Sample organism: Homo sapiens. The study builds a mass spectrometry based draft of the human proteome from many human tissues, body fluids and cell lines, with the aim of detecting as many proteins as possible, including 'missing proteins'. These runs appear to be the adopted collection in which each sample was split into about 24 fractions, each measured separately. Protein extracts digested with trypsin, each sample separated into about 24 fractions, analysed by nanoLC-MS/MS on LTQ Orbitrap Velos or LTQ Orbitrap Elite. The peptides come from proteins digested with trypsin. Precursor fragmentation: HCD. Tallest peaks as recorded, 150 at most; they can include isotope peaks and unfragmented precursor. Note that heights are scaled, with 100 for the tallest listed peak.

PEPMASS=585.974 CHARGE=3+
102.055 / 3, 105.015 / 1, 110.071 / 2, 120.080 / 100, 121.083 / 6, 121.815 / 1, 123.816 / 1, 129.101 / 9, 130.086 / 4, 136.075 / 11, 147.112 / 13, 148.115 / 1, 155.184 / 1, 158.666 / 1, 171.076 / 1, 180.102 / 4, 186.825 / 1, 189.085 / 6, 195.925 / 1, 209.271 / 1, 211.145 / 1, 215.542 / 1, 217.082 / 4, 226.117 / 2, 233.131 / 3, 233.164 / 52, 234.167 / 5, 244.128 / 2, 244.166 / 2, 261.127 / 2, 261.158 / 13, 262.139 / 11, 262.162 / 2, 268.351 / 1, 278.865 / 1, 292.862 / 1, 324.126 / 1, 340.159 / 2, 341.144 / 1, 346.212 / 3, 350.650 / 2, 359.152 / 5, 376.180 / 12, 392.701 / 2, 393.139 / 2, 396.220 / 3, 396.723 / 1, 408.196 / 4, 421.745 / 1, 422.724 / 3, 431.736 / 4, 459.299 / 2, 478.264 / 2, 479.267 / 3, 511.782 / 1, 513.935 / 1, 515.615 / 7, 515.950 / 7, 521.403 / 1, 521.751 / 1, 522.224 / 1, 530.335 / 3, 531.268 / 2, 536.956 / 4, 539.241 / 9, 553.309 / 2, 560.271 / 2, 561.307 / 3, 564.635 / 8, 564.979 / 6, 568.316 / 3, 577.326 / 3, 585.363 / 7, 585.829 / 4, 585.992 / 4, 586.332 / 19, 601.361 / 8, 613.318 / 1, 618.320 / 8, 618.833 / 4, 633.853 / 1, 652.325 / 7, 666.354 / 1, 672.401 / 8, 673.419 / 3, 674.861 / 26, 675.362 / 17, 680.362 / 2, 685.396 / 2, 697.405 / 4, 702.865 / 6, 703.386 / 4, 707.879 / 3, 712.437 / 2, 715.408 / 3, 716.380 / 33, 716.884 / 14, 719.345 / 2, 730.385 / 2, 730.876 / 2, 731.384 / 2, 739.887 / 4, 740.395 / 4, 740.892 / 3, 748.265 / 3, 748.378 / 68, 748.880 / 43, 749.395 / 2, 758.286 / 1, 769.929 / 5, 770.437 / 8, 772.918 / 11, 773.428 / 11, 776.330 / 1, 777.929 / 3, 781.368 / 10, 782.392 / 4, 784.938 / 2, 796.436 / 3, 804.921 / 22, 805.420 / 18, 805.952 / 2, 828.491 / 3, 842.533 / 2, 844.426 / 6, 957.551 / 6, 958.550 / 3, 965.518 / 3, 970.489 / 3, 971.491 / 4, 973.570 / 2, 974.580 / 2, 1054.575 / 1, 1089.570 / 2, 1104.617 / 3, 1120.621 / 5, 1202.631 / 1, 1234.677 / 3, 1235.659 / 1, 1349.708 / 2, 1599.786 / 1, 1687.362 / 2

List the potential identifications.
FLM(ox)LNRAIELYNDK [99%]

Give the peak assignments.
102.055 immonium E, 120.080 immonium F, 121.083 immonium F M+1, 129.101 y1-18, 130.086 y1-17, 136.075 immonium Y, 147.112 y1, 148.115 y1 M+1, 233.131 internal LM(ox)-28, 233.164 a2, 234.167 a2 M+1, 244.128 y2-18, 261.127 internal LM(ox), 261.158 b2, 262.139 y2, 262.162 b2 M+1, 359.152 y3-17, 376.180 y3, 393.139 internal YND, 408.196 b3, 422.724 b7-18^2, 431.736 b7^2, 479.267 b8-18^2, 531.268 internal M(ox)LNR, 539.241 y4, 564.635 p-64^3, 618.320 y10^2, 652.325 y5, 666.354 y11-17^2, 674.861 y11^2, 675.362 y11^2 M+1, 716.380 y12-64^2, 716.884 y12-64^2 M+1, 748.378 y12^2, 748.880 y12^2 M+1, 772.918 y13-64^2, 781.368 y6, 804.921 y13^2, 805.420 y13^2 M+1

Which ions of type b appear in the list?
b2, b3 and b7.